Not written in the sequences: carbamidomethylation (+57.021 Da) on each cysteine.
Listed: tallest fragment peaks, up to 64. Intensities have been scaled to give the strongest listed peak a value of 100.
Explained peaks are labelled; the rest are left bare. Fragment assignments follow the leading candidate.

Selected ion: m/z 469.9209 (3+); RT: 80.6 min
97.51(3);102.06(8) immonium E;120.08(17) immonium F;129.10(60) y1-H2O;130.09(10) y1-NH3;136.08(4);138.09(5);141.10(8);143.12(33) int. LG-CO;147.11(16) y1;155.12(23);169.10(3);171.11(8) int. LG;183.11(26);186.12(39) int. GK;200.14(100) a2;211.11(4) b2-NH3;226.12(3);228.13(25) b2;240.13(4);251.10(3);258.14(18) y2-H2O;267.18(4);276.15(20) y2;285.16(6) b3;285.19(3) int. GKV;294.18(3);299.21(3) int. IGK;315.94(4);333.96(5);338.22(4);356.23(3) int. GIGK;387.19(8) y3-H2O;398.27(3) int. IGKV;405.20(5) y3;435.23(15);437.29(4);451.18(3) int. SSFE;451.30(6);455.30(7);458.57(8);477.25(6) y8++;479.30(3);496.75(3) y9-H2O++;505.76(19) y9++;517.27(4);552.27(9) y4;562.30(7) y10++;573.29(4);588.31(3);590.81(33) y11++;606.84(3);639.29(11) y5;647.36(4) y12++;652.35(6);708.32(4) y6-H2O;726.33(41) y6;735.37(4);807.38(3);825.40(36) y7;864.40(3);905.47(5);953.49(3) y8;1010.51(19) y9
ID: NLGIGKVSSFEEK
Certainty: 99%
PTMs: none | Elemental formula: C62H102N16O21 | Calculated mass: 1406.7405 Da | Intensity explained: 77% | Neutral mass: 1406.741 Da

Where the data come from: Species listed for the study: Homo sapiens and Mus musculus. Proteins were proteolysed with trypsin. Acquired on Q Exactive.